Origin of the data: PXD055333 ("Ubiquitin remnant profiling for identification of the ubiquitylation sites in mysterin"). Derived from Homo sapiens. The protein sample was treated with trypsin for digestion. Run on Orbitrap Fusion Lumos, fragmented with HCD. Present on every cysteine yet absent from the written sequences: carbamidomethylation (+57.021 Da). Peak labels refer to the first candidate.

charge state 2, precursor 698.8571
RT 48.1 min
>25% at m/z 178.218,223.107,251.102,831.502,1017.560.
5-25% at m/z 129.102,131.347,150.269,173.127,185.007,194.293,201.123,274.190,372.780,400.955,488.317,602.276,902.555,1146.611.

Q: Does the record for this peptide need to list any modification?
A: Affirmative: a diglycine remnant of ubiquitin on K7.

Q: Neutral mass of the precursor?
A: The neutral mass is 1395.700 Da, from (m/z − 1.00728) × 2.

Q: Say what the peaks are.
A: 274.190 (y2), 488.317 (y4), 831.502 (y6), 902.555 (y7), 1017.560 (y8), 1146.611 (y9), 251.102 (b2), 223.107 (a2), 173.127 (internal-TV-CO), 201.123 (internal-TV)

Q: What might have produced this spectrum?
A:
#1 SYEDATK[GG]ITVR	almost certain

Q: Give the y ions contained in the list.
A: y2, y4, y6, y7, y8 and y9.